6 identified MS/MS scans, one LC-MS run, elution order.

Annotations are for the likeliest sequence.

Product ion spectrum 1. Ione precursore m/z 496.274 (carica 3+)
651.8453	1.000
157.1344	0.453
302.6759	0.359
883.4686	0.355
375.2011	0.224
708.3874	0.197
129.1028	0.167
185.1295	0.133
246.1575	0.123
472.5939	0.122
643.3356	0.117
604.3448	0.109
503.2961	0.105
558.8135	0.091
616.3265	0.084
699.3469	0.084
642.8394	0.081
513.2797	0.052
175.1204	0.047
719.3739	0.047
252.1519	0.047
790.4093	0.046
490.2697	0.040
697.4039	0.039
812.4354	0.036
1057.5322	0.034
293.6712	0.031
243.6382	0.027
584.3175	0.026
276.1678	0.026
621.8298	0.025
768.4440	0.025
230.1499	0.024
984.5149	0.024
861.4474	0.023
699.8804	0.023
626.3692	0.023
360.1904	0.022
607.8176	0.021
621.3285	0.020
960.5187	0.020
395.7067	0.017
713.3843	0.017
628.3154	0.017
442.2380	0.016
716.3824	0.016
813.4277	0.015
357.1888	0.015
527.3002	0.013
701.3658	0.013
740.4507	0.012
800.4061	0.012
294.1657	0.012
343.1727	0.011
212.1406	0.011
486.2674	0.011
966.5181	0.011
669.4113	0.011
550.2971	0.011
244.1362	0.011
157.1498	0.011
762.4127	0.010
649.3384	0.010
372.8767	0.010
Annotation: a2+ = 157.1344 | y1+ = 175.1204 | b2+ = 185.1295 | int. TK-H2O = 212.1406 | int. TK = 230.1499 | y4-NH3++ = 243.6382 | y2+ = 246.1575 | y4++ = 252.1519 | y5-H2O++ = 293.6712 | y5-NH3++ = 294.1657 | y5++ = 302.6759 | int. ADR = 343.1727 | y3-H2O+ = 357.1888 | y6++ = 360.1904 | y3+ = 375.2011 | y7++ = 395.7067 | b9++ = 442.2380 | y13+++ = 472.5939 | y4-NH3+ = 486.2674 | precursor-H2O+++ = 490.2697 | y4+ = 503.2961 | b5+ = 527.3002 | y10-NH3++ = 550.2971 | y10++ = 558.8135 | y5+ = 604.3448 | y11-NH3++ = 607.8176 | y11++ = 616.3265 | b12++ = 621.3285 | b12++ isotope = 621.8298 | b6+ = 626.3692 | y12-H2O++ = 642.8394 | y12-NH3++ = 643.3356 | y12++ = 651.8453 | a7+ = 669.4113 | b7+ = 697.4039 | y13-NH3++ = 699.8804 | y6-H2O+ = 701.3658 | y13++ = 708.3874 | y6+ = 719.3739 | a8+ = 740.4507 | b8+ = 768.4440 | y7+ = 790.4093 | y8+ = 861.4474 | b9+ = 883.4686 | y9+ = 960.5187 | b10+ = 984.5149
Match: ALADRVAADTKEAR
Certainty: 99%
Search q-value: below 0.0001 | Order not fixed by the main ion series: none

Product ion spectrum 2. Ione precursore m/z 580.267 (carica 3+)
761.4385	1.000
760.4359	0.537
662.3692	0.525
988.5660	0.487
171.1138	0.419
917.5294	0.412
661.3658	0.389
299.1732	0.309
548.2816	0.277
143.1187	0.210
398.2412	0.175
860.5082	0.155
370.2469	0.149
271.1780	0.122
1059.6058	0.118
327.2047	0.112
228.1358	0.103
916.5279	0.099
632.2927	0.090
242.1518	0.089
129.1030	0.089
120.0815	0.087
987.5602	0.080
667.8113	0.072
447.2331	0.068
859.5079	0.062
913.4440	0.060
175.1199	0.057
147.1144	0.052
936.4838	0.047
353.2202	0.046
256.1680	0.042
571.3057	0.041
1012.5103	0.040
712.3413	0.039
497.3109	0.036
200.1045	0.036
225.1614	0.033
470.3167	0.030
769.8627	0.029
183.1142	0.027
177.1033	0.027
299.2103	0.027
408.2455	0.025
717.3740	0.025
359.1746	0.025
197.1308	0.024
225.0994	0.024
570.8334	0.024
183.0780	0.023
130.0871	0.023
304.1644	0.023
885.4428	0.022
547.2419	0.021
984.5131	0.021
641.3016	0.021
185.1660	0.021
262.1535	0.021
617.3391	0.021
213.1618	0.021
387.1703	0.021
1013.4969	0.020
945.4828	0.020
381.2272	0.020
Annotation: immonium F = 120.0815 | y1+ = 175.1199 | b2-H2O+ = 183.0780 | y2+ = 304.1644 | b4-H2O+ = 387.1703 | y9++ = 547.2419 | y11++ = 632.2927 | y5+ = 641.3016 | y12++ = 667.8113 | y6+ = 712.3413 | y14++ = 769.8627
Match: EAGFAGLDEHAAEHER
Certainty: 90%
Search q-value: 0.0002 | Order not fixed by the main ion series: E1-A2, G3-F4, G6-L7, D8-H10, A12-H14
Probably co-isolated: VAAGVVITNASR [z=2] - b2+ = 171.1138 | b3+ = 242.1518 | y2+ = 262.1535 | b4+ = 299.1732 | b5+ = 398.2412 | y4+ = 447.2331 | b6+ = 497.3109 | y5+ = 548.2816 | y6+ = 661.3658 | y7+ = 760.4359 | y8+ = 859.5079 | y9+ = 916.5279 | y10+ = 987.5602

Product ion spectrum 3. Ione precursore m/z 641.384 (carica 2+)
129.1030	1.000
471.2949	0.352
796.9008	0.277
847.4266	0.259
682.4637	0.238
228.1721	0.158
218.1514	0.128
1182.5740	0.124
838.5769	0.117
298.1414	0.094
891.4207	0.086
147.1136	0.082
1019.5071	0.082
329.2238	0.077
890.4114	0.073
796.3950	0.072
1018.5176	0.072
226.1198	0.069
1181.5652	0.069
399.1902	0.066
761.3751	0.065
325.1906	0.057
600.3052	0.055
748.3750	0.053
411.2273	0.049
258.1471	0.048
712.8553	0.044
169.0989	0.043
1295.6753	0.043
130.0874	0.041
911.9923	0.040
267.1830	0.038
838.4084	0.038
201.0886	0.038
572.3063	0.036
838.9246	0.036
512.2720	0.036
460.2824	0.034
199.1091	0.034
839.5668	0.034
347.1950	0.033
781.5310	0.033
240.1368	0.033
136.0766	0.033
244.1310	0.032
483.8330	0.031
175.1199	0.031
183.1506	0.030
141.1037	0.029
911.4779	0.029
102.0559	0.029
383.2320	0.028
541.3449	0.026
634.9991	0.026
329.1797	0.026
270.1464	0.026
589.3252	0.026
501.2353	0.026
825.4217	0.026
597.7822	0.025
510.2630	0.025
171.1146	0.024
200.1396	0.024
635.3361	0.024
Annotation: immonium E = 102.0559 | y1+ = 175.1199 | b2+ = 201.0886 | y9++ = 483.8330 | b5+ = 501.2353 | y10++ = 541.3449 | a6+ = 572.3063 | b6+ = 600.3052 | y6+ = 682.4637 | y7+ = 781.5310
Match: AEDKGVPVIVVR
Certainty: 90%
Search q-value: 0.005 | Order not fixed by the main ion series: A1-E2, K4-G5, P7-V11
Probably co-isolated: VKTPAEIYKEGDEIEAK [z=3] - y1+ = 147.1136 | y2+ = 218.1514 | b2+ = 228.1721 | b3+ = 329.2238 | y3+ = 347.1950 | y4+ = 460.2824 | y5+ = 589.3252 | y7+ = 761.3751 | y8+ = 890.4114 | y9+ = 1018.5176

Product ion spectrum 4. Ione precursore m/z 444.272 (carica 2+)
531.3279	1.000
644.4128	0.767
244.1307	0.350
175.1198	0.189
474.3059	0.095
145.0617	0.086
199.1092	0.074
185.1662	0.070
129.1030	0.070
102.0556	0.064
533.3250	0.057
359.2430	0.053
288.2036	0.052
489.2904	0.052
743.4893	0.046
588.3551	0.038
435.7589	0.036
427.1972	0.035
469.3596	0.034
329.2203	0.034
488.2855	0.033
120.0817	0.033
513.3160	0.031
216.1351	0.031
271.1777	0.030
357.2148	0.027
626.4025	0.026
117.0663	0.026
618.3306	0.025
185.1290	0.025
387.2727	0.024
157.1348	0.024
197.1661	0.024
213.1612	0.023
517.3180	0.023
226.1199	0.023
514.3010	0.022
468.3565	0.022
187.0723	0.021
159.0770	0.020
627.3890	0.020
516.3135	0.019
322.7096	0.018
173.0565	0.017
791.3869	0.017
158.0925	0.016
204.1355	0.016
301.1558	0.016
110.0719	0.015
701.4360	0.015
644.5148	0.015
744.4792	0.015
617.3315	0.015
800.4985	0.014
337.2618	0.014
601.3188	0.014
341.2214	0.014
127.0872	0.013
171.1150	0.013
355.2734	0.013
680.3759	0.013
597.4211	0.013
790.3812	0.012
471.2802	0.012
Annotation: a2+ = 117.0663 | b2+ = 145.0617 | y1-NH3+ = 158.0925 | int. IG = 171.1150 | y1+ = 175.1198 | int. VI-CO = 185.1662 | int. VI = 213.1612 | a3+ = 216.1351 | b3-H2O+ = 226.1199 | b3+ = 244.1307 | y2-NH3+ = 271.1777 | y2+ = 288.2036 | y6++ = 322.7096 | a4+ = 329.2203 | b4+ = 357.2148 | y3+ = 387.2727 | precursor-NH3++ = 435.7589 | y4+ = 474.3059 | y5-H2O+ = 513.3160 | y5-NH3+ = 514.3010 | y5+ = 531.3279 | y6-H2O+ = 626.4025 | y6-NH3+ = 627.3890 | y6+ = 644.4128 | y8+ = 800.4985
Match: SGVIGSVLR
Certainty: 99%
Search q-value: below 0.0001 | Order not fixed by the main ion series: none
Probably co-isolated: KLLLAGDEEALR [z=3] - b3+ = 355.2734 | y3+ = 359.2430 | b4+ = 468.3565 | y4+ = 488.2855 | y5+ = 617.3315

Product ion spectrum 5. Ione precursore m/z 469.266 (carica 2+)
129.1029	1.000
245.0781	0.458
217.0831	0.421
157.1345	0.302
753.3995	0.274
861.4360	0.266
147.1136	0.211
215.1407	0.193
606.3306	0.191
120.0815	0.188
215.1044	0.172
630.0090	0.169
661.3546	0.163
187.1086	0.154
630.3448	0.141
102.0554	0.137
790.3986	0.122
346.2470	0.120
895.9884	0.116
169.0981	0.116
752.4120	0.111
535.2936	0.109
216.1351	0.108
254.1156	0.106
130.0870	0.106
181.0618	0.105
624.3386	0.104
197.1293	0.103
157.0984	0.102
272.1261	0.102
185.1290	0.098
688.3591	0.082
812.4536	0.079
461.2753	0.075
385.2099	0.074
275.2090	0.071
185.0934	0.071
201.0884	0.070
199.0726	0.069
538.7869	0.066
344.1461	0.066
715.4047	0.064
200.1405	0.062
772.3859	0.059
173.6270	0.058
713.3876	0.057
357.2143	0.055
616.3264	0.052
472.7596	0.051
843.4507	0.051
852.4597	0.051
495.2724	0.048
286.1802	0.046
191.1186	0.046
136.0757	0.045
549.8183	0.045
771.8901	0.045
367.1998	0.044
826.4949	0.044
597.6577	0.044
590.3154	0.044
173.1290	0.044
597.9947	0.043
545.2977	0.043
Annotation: immonium F = 120.0815 | y1-H2O+ = 129.1029 | y1-NH3+ = 130.0870 | y1+ = 147.1136 | a2+ = 157.1345 | b2+ = 185.1290 | y5+ = 535.2936 | y6+ = 606.3306 | y7+ = 753.3995
Match: ALFAMASVK
Certainty: 98%
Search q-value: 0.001 | Order not fixed by the main ion series: A1-L2, M5-V8

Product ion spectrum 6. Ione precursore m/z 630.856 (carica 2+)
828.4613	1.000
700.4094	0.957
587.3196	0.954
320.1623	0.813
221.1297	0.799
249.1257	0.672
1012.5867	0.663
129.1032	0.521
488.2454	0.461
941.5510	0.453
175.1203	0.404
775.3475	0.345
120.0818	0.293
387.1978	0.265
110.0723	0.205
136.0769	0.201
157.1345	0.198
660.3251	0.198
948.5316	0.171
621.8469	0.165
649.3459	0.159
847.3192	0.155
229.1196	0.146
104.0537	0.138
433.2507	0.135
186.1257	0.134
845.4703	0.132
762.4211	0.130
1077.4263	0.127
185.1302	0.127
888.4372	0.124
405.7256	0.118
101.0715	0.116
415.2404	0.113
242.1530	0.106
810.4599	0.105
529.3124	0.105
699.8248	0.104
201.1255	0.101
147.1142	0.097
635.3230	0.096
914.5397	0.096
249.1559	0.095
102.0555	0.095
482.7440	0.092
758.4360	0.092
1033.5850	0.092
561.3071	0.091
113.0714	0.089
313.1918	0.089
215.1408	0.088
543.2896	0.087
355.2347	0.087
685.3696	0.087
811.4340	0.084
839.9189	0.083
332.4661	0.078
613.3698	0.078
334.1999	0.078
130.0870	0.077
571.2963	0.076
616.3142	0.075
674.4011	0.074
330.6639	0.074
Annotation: immonium Q = 101.0715 | immonium F = 120.0818 | int. AL-CO = 157.1345 | y1+ = 175.1203 | int. AL = 185.1302 | int. VT = 201.1255 | a2+ = 221.1297 | int. LQ = 242.1530 | b2+ = 249.1257 | int. ALQ = 313.1918 | b3+ = 320.1623 | int. LQI = 355.2347 | y3+ = 387.1978 | y7-H2O++ = 405.7256 | b4-H2O+ = 415.2404 | b4+ = 433.2507 | y4+ = 488.2454 | b5-H2O+ = 543.2896 | b5+ = 561.3071 | y5+ = 587.3196 | precursor-H2O++ = 621.8469 | b6+ = 674.4011 | y6+ = 700.4094 | y7-H2O+ = 810.4599 | y7-NH3+ = 811.4340 | y7+ = 828.4613 | y8+ = 941.5510 | y9+ = 1012.5867
Match: TFALQIVTPDR
Certainty: 99%
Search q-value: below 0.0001 | Order not fixed by the main ion series: T1-F2, P9-D10

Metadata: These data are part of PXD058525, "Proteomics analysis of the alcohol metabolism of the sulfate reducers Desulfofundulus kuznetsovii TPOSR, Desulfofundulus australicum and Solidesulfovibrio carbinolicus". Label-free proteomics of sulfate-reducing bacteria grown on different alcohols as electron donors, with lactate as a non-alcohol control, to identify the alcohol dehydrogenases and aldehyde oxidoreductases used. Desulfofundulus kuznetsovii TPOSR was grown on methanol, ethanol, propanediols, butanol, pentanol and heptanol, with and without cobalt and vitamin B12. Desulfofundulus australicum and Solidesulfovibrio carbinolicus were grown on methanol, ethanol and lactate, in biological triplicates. Sample details: material: cells; genotype: wild type; treatment: electron donor: ethanol; dose: 20 mM; medium: sulfate basal medium with cobalt and vitamin B12; time: mid-exponential phase. Digestion: trypsin. The spectra come from Orbitrap Exploris 480, and fragmentation was by HCD.